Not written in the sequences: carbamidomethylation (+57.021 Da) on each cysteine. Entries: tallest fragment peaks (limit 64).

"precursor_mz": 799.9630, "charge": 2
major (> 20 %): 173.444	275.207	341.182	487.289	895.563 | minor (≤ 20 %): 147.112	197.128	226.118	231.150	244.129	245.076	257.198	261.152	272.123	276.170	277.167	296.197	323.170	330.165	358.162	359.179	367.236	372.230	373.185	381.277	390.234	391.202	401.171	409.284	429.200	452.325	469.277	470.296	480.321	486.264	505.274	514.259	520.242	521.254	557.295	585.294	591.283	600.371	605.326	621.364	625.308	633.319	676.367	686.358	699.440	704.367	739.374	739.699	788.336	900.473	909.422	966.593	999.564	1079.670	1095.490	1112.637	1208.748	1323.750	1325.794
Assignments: 487.289 = y4, 275.207 = y2, 341.182 = int(PN(deam)K), 895.563 = y8, 276.170 = b2, 296.197 = int(PVV), 966.593 = y9, 469.277 = y4-H2O, 244.129 = int(KD), 358.162 = int(DEI), 704.367 = b6, 391.202 = b3, 600.371 = y5, 1323.750 = y12, 409.284 = int(PVVI), 429.200 = int(DEIA), 147.112 = y1, 390.234 = y3, 197.128 = int(PV), 367.236 = int(APVV), 633.319 = b5, 676.367 = a6, 1112.637 = b10, 520.242 = b4, 245.076 = int(DE), 999.564 = b9, 605.326 = a5, 373.185 = b3-H2O, 1079.670 = y10, 900.473 = b8, 621.364 = int(PVVIPN(deam)), 699.440 = y6, 1208.748 = y11, 257.198 = y2-H2O, 686.358 = b6-H2O
Candidate: FKDEIAPVVIPN(deam)KK 0.99
Molecular formula: C75H123N17O21
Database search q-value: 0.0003
Species: Fusobacterium nucleatum
Order not fixed by the main ion series: F1-K2, P7-V8

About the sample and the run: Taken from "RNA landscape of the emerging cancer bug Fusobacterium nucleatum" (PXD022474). The sample material stems from Fusobacterium nucleatum subsp. nucleatum ATCC 23726. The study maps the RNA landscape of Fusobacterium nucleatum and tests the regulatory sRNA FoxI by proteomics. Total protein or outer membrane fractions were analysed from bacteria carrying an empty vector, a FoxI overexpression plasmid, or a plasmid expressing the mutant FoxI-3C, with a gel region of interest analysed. Proteins alkylated, acetone precipitated and trypsin digested; peptides desalted and analysed by nano LC-MS/MS on an Orbitrap Fusion with PicoView ion source. The sample: strain: ATCC 23726. Enzyme: trypsin. Instrument: Orbitrap Fusion, HCD.